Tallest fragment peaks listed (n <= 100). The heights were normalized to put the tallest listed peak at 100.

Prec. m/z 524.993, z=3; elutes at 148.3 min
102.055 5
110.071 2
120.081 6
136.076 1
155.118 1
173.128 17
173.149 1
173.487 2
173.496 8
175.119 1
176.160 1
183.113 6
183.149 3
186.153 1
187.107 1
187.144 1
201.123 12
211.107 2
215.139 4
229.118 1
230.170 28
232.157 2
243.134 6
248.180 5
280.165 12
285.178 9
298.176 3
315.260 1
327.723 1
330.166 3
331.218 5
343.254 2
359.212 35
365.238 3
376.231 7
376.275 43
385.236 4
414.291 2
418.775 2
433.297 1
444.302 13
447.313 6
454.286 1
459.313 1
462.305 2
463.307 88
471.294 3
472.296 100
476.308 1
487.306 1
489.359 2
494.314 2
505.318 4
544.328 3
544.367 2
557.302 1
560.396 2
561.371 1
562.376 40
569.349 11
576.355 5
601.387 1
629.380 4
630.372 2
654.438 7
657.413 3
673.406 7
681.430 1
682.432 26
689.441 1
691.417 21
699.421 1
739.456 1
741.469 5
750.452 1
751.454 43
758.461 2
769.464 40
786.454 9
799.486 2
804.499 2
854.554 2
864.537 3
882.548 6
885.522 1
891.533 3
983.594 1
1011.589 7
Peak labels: E immonium = 102.055 | int. IS-28 = 173.128 | int. IS-18 = 183.113 | int. VS = 187.107 | int. IS = 201.123 | int. EV-18 = 211.107 | int. LE-28 = 215.139 | int. EV = 229.118 | intact tag = 230.170 | y2^2 = 232.157 | int. LE = 243.134 | int. PIS-18 = 280.165 | int. PIS = 298.176 | int. SLE = 330.166 | a1 = 331.218 | b1 = 359.212 | y1 = 376.275 | a2 = 444.302 | b2-18 = 454.286 | y2 = 463.307 | b2 = 472.296 | y3-18 = 544.367 | y3 = 562.376 | b3 = 569.349 | a4 = 654.438 | y4-18 = 673.406 | b4 = 682.432 | y4 = 691.417 | a5 = 741.469 | b5-18 = 751.454 | b5 = 769.464 | y5 = 804.499 | a6 = 854.554 | b6-18 = 864.537 | b6 = 882.548 | y6 = 891.533 | a7 = 983.594 | b7 = 1011.589
Best candidate: (+229.16)-EIPISLEVSK(+229.16) - 0.99
Calculated monoisotopic mass: 1571.9540 Da
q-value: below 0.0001
Order not shown by the fragments: none

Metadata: Sample origin: Sus scrofa domesticus. The sample: strain: Large White; material: myocardial tissue. Proteolytic enzyme: trypsin. For these measurements the instrument was Orbitrap Fusion and fragmentation was done by HCD.